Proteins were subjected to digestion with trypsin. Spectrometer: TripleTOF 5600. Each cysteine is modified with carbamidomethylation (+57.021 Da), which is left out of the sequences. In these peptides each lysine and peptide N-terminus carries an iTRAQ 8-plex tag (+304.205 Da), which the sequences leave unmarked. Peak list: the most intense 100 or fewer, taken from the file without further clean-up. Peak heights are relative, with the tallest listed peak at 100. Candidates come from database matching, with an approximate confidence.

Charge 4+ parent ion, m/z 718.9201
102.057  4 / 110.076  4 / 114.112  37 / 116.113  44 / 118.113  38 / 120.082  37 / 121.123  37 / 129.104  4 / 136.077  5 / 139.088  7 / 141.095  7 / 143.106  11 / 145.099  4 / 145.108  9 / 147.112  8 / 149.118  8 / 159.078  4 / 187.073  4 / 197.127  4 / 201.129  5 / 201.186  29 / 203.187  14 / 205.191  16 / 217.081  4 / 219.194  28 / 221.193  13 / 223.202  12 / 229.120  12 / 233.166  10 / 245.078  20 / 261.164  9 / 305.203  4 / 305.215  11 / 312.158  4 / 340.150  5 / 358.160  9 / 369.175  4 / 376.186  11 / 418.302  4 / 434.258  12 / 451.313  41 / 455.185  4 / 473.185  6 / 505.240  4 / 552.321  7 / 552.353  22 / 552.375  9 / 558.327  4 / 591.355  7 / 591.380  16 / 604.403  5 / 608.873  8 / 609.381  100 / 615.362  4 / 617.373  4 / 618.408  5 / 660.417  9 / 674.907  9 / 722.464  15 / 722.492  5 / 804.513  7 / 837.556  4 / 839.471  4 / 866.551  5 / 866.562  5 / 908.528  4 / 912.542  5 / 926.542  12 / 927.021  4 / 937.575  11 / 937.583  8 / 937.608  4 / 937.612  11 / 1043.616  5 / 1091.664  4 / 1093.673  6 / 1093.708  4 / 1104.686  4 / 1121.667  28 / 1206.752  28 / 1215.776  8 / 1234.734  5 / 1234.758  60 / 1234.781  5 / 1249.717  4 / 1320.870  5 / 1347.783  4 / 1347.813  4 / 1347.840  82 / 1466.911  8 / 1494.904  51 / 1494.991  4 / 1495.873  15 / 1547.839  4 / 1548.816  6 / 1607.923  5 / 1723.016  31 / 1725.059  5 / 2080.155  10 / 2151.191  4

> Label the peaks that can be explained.
114.112 → reporter ion
116.113 → reporter ion
118.113 → reporter ion
121.123 → reporter ion
340.150 → internal IDE-H2O
358.160 → internal IDE
376.186 → internal FID
434.258 → b(1)
451.313 → y(1)
473.185 → internal DELD
552.375 → y(2)
558.327 → internal PSIIF
591.380 → y(3)-H2O
608.873 → b(6)-H2O++
609.381 → y(3)
722.464 → y(4)
804.513 → b(9)++
866.551 → b(2)
908.528 → y(6)
926.542 → b(11)++
937.583 → b(3)
1093.673 → a(5)
1121.667 → b(5)
1206.752 → a(6)
1234.758 → b(6)
1347.840 → b(7)
1466.911 → a(8)
1494.904 → b(8)
1723.016 → b(10)
2080.155 → b(13)
2151.191 → b(14)

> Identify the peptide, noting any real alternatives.
EKAPSIIFIDELDAIGTK
Match probability: 99%

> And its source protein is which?
AAA+ ATPase domain-containing protein (PSMC3, A0ABI7ZBW6), residues 277 to 294.

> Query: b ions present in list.
b1, b2, b3, b5, b6, b7, b8, b9, b10, b11, b13 and b14.

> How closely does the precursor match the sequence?
Expected m/z 718.9254; deviation -7.4 ppm.

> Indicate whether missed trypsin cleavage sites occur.
The peptide has 1, after K2.